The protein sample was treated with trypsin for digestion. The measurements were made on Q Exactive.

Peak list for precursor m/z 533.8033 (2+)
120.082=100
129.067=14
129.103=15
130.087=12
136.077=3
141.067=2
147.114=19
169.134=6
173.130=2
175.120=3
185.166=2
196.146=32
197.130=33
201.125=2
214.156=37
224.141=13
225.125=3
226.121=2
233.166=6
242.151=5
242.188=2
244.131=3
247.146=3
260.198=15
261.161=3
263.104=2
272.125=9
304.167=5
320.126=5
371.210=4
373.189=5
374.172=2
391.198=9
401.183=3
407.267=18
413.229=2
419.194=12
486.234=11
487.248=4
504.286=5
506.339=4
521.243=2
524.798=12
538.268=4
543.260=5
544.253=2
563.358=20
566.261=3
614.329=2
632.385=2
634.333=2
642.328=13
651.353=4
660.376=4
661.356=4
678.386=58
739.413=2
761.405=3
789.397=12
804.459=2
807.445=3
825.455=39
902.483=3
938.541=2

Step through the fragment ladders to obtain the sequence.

The precursor, m/z 533.8033 with charge state 2+, has neutral mass 1065.592 Da.

y series, read from the C-terminus, beginning at water plus a proton (19.018):
y1 147.114: +128.096 = K
y2 260.198: +113.084 = L/I
y3 407.267: +147.069 = F
y4 506.339: +99.072 = V
y5 563.358: +57.019 = G
y6 678.386: +115.028 = maybe D
y7 825.455: +147.069 = F
y8 938.541: +113.086 = L/I
Taking the last y ion from MH+ leaves 128.06 = Q

These steps get as far as QLF[115.028 Da]GVFLK, leaving the gaps open. L = Leu or Ile.

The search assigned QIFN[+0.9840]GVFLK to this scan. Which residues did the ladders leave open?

115.028: N[+0.9840], 115.027 by calculation
Its calculated mass is 1065.586 Da, and the precursor gives 1065.592.

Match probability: 99%
Ion assignments: 120.082 imm. F | 129.103 y1-H2O | 130.087 y1-NH3 | 147.114 y1 | 214.156 a2 | 224.141 b2-H2O | 225.125 b2-NH3 | 233.166 internal IF-CO | 242.151 b2 | 242.188 y2-H2O | 247.146 internal VF | 260.198 y2 | 261.161 internal IF | 263.104 internal FN[+0.9840] | 272.125 internal N[+0.9840]GV | 304.167 internal GVF | 320.126 internal FN[+0.9840]G | 371.210 b3-H2O | 407.267 y3 | 413.229 y7 2+ | 419.194 internal FN[+0.9840]GV | 486.234 b4-H2O | 506.339 y4 | 524.798 precursor-H2O 2+ | 543.260 b5-H2O | 563.358 y5 | 642.328 b6-H2O | 661.356 y6-NH3 | 678.386 y6 | 789.397 b7-H2O | 825.455 y7 | 902.483 b8-H2O | 938.541 y8